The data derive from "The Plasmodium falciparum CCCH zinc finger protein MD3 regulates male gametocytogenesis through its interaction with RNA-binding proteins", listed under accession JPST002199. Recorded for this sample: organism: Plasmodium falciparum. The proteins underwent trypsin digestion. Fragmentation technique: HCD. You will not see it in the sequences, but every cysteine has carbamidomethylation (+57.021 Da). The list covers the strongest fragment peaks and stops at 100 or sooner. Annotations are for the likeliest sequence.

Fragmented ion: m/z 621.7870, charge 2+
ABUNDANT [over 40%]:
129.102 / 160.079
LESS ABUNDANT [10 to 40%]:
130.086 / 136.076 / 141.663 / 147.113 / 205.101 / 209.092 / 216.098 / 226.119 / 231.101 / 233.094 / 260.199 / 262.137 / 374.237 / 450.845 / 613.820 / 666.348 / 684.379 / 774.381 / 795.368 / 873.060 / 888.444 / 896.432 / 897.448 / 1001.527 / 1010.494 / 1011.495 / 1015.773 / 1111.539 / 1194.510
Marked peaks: 147.113 y1, 260.199 y2, 374.237 y3, 666.348 y5, 896.432 y7, 1010.494 y8, 1111.539 y9, 233.094 b2, 129.102 y1-18, 130.086 y1-17, 205.101 a2, 136.076 Imm-Y, 1011.495 y8 M+1
ID: MTNTEYENIK
Probability: 99%
Not ruled out: none found
Mods: none
Chemical formula: C52H83N13O20S
Calculated monoisotopic mass: 1241.5598 Da
Precursor error: -0.3 ppm
Intensity explained: 51%
Bonds covered: 7 of 9
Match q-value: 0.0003
Observed mass: 1241.559 Da